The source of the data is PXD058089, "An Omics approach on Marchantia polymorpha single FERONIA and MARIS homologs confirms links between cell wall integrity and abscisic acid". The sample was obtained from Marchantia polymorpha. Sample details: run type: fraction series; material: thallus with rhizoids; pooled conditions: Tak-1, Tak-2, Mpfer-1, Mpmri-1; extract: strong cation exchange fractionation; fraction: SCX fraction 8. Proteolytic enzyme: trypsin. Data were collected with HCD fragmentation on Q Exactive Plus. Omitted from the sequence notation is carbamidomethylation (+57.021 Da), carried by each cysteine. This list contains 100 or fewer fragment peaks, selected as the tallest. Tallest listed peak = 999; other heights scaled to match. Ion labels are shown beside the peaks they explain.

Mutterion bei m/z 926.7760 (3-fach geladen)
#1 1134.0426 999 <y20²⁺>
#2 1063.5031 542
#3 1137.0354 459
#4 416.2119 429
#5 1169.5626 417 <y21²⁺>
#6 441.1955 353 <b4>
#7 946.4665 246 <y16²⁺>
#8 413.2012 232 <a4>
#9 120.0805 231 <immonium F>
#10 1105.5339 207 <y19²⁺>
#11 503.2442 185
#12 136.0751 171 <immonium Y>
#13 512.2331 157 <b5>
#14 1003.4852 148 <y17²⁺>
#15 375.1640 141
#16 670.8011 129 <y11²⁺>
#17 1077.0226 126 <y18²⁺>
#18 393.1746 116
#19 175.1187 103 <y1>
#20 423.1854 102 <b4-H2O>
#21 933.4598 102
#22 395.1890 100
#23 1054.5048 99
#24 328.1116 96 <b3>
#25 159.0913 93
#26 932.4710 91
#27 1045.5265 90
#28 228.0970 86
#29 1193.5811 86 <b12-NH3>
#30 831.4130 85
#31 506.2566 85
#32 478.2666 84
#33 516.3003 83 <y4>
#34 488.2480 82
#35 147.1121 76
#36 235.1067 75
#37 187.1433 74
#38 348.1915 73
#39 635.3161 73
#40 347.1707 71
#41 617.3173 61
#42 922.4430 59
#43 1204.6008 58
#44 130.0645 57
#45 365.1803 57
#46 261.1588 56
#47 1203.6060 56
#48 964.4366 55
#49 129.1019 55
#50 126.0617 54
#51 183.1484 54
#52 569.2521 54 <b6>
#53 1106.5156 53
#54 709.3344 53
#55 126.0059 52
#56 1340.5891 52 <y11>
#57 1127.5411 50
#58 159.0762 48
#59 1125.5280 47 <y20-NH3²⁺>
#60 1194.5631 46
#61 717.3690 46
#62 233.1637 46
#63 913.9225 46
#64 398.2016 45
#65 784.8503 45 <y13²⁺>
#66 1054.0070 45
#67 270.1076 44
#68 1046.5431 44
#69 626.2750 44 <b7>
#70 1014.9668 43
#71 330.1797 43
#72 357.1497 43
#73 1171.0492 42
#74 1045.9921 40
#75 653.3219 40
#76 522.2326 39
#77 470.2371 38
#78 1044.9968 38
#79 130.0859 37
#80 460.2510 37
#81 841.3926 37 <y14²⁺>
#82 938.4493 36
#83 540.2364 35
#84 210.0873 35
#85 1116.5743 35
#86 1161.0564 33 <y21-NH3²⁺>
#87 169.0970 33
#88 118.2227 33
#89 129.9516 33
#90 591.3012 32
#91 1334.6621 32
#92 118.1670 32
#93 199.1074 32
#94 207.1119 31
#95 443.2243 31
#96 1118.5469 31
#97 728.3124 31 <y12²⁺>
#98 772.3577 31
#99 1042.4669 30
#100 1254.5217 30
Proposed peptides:
#1 (-17.03)-QDTLAGGFNPLLLDSMYEQADANRR (firm, 99%)
PTMs: cyclisation to pyroglutamate on the N-terminus
Monoisotopic mass: 2777.3079 Da
Precursor error: -0.6 ppm
Cleavages seen: 13 of 24
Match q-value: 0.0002
Order not shown by the fragments: Q1-T3, P10-L11, S15-D21, A22-R24